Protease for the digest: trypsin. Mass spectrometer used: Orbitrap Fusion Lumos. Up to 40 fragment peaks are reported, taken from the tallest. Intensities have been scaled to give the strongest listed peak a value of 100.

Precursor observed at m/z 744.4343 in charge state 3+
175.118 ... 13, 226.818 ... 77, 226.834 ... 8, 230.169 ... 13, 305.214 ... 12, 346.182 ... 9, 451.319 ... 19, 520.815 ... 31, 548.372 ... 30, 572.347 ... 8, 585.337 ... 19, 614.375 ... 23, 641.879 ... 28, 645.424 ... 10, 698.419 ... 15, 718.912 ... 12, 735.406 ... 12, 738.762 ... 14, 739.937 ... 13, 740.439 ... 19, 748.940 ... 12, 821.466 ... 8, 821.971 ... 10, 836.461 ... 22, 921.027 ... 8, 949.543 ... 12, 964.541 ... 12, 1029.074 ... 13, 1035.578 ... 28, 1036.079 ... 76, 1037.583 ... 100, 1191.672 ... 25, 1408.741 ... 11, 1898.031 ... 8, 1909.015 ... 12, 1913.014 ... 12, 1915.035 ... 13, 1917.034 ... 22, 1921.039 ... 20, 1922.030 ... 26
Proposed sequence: [TMTpro]-SK[TMTpro]TDELITYLIGNR [99%]
Molecular formula: C87[13C]14H169N21[15N]4O30
Theoretical neutral mass: 2230.2818 Da
Cleavages seen: 8 of 13
Measured neutral mass: 2230.281 Da
Residues whose order the peaks leave open: S1-D4, G12-N13
Marked peaks: y1 at 175.118, intact tag at 305.214, y3 at 346.182, b4^2 at 520.815, y5 at 572.347, b5^2 at 585.337, b6^2 at 641.879, b7^2 at 698.419, y6 at 735.406, prec-NH3^3 at 738.762, b8-H2O^2 at 739.937, b8-NH3^2 at 740.439, b8^2 at 748.940, b9-H2O^2 at 821.466, b9-NH3^2 at 821.971, y7 at 836.461, y8 at 949.543, b13^2 at 1029.074, y10 at 1191.672